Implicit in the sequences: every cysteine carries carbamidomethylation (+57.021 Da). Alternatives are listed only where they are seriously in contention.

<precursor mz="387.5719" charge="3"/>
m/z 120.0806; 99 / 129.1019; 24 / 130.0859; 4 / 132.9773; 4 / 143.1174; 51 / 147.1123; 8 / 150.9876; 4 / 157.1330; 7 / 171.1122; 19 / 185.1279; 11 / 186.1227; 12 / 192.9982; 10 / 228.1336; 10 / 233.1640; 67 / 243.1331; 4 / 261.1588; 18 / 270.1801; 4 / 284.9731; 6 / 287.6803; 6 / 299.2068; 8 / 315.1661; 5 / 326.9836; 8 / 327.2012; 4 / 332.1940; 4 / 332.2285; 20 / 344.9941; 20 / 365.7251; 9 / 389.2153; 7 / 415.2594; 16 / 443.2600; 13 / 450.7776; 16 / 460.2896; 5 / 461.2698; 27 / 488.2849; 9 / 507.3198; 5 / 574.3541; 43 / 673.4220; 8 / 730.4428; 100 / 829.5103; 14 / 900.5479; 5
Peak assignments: 147.11 y1 +K | 332.23 y3 +GK | 461.27 y4 +E | 574.35 y5 +L | 287.68 y5++ | 673.42 y6 +V | 730.44 y7 +G | 365.73 y7++ | 829.51 y8 +V | 415.26 y8++ | 900.55 y9 +A | 450.78 y9++ | 507.32 y10++ +L | 261.16 b2 +FL | 332.19 b3 +A | 488.28 b5 +VG | 129.10 y1-H2O | 130.09 y1-NH3 | 443.26 y4-H2O | 233.16 a2 | 460.29 a5 | 143.12 internal AV-CO | 157.13 internal LA-CO | 171.11 internal AV | 185.13 internal LA | 186.12 internal GK | 228.13 internal AVG | 243.13 internal LE | 270.18 internal GVL | 315.17 internal EGK | 327.20 internal AVGV | 120.08 imm F
Match: FLAVGVLEGKK
Probability: 0.99
PTMs: none; Theoretical neutral mass: 1159.6965 Da; Precursor mass error: -2.3 ppm; Intensity explained: 91%; Bonds covered: 9 of 10; Taxon: Homo sapiens; Precursor neutral mass: 1159.694 Da; Residues whose order the peaks leave open: G9-K10

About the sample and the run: The sample is from Homo sapiens. Cleaved with trypsin. Peptide fragmentation: HCD.